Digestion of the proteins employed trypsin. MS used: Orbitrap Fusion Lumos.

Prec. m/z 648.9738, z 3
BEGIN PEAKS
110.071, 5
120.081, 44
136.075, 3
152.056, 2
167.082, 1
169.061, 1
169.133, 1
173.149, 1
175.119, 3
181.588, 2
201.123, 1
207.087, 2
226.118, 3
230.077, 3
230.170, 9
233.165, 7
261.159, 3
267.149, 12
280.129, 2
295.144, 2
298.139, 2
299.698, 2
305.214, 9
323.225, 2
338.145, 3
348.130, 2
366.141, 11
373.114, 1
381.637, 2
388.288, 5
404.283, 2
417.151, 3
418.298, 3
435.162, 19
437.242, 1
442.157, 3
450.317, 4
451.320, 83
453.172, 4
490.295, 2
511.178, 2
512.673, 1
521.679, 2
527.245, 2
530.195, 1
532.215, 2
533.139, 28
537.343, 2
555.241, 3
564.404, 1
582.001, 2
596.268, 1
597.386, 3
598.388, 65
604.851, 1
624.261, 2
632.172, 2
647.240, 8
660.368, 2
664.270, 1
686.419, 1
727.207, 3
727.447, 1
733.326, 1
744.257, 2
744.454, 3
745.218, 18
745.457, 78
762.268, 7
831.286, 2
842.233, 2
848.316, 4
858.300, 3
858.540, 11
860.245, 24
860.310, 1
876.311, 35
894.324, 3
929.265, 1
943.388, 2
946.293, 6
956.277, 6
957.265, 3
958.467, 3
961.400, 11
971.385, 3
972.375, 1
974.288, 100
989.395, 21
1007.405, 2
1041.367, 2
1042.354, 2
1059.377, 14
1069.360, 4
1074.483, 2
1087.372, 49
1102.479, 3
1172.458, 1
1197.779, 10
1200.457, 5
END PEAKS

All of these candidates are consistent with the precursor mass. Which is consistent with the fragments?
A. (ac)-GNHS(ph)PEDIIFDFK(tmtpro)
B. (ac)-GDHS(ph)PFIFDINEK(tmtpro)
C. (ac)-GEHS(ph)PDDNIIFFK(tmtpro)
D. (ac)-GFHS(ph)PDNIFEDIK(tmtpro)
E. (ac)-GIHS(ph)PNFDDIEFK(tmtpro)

Selected: C, (ac)-GEHS(ph)PDDNIIFFK(tmtpro). How many b and y ions does each candidate match? 3 for A, 1 for B, 13 for C, 2 for D and 3 for E.

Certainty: 99%
Marked peaks: Imm-H 110.07, Imm-F 120.08, int(DN) 230.08, int(IF-28) 233.17, int(IF) 261.16, int(FF-28) 267.15, int(FF) 295.14, y2^2 299.70, tag ion 305.21, a3 338.15, b3-18 348.13, b3 366.14, b6^2 373.11, b7-98^2 381.64, b4-98 435.16, int(PDDN) 442.16, y1 451.32, b5-98 532.22, b4 533.14, int(PDDNI) 555.24, y2 598.39, b6-98 647.24, b6-18 727.21, y3-18 727.45, b6 745.22, y3 745.46, b7-98 762.27, b7-18 842.23, y4 858.54, b7 860.25, b8-98 876.31, a8 946.29, b8-18 956.28, b8-17 957.27, b8 974.29, b9-98 989.40, a9 1059.38, b9-18 1069.36, b9 1087.37, b10-98 1102.48, a10 1172.46, b10 1200.46